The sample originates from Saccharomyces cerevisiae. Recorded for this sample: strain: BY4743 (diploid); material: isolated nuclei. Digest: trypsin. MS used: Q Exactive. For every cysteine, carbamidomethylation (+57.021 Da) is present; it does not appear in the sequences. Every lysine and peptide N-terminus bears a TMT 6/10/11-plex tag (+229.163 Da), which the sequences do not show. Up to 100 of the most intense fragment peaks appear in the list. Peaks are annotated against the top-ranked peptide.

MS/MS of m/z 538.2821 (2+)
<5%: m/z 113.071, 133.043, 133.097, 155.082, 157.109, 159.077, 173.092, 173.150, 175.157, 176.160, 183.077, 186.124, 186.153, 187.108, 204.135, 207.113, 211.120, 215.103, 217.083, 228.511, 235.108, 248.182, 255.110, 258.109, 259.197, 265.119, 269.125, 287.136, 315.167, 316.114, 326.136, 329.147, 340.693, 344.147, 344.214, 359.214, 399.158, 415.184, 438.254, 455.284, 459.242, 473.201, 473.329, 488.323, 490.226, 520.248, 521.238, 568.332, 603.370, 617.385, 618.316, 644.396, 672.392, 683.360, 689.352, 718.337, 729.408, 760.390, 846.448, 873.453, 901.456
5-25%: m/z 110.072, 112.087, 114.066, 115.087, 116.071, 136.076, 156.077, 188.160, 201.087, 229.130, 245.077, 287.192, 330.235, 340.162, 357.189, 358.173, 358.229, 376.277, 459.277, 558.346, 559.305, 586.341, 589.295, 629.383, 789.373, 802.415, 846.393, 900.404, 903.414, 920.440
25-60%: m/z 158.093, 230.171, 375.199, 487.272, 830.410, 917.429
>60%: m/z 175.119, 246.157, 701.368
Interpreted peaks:
- y1 +R, 175.119
- y2 +A, 246.157
- y3 +E, 375.199
- y4 +D, 490.226
- y5 +V, 589.295
- y6 +E, 718.337
- y7 +A, 789.373
- b1 +G, 287.192
- b2 +A, 358.229
- b3 +E, 487.272
- b4 +V, 586.341
- b5 +D, 701.368
- b6 +E, 830.410
- b7 +A, 901.456
- y1-H2O, 157.109
- y1-NH3, 158.093
- y2-NH3, 229.130
- y3-H2O, 357.189
- y3-NH3, 358.173
- y4-NH3, 473.201
- b4-H2O, 568.332
- b5-H2O, 683.360
- a1, 259.197
- a2, 330.235
- a3, 459.277
- a4, 558.346
- a6, 802.415
- a7, 873.453
- AE-CO internal, 173.092
- AE-H2O internal, 183.077
- VD-CO internal, 187.108
- AE internal, 201.087
- VD internal, 215.103
- DE-CO internal, 217.083
- DE internal, 245.077
- DEA internal, 316.114
- EVD-H2O internal, 326.136
- EVD internal, 344.147
- AEVD internal, 415.184
- Imm-R-NH3, 112.087
- tag ion, 230.171
Possible identities:
1) GAEVDEAR: 0.99
Modified residues: only the fixed ones | Calculated monoisotopic mass: 1074.5508 Da | Share of listed intensity explained: 71% | Bonds covered: 7 of 7 | Protein: Large ribosomal subunit protein P2B (RPP2B, P02400) | Location: 31-38 | Measured neutral mass: 1074.550 Da | Stretches of unproven order: none